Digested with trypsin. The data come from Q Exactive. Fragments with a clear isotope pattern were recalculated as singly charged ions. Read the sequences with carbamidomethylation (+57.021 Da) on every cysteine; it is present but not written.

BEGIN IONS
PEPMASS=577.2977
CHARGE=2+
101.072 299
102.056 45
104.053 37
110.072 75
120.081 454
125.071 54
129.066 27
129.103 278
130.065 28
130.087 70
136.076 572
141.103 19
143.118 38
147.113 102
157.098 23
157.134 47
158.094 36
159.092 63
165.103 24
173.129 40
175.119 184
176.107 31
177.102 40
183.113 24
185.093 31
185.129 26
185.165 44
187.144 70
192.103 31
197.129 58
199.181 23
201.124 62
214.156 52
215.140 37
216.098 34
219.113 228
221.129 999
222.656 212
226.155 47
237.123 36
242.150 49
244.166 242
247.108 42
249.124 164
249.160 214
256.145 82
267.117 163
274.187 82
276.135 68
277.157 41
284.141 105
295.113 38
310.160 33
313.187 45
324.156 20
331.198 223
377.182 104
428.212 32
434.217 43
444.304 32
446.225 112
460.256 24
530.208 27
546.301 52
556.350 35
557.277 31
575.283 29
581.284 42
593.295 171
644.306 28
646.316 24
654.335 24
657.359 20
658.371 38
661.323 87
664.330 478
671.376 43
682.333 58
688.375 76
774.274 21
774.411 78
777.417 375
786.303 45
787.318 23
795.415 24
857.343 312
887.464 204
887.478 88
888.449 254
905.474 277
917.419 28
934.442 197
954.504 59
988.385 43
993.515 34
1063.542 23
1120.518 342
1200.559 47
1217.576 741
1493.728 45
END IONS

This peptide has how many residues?
Number of residues: 10.

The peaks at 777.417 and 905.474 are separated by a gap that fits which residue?
Observed 128.057, residue mass 128.059, matched to glutamine (Q).

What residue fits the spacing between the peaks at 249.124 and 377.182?
It works out to 128.058, which fits glutamine (Q) (residue mass 128.059).

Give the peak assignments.
| m/z | ion |
|---|---|
| 221.129 | a2 |
| 664.330 | y6 |
| 120.081 | immonium F |
| 777.417 | y7 |
| 101.072 | immonium Q |
| 129.103 | y1-H2O |
| 905.474 | y8 |
| 888.449 | y8-NH3 |
| 244.166 | y2 |
| 331.198 | y3 |
| 887.464 | y8-H2O |
| 593.295 | y5 |
| 249.124 | b2 |
| 446.225 | y4 |
| 377.182 | b3 |
| 147.113 | y1 |
| 130.087 | y1-NH3 |
| 226.155 | y2-H2O |
| 313.187 | y3-H2O |
| 428.212 | y4-H2O |
| 575.283 | y5-H2O |
| 646.316 | y6-H2O |
| 460.256 | internal-FQLA |
| 324.156 | y6-NH3^2 |

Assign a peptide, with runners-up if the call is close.
#1 TFQLAFDSPK, 99%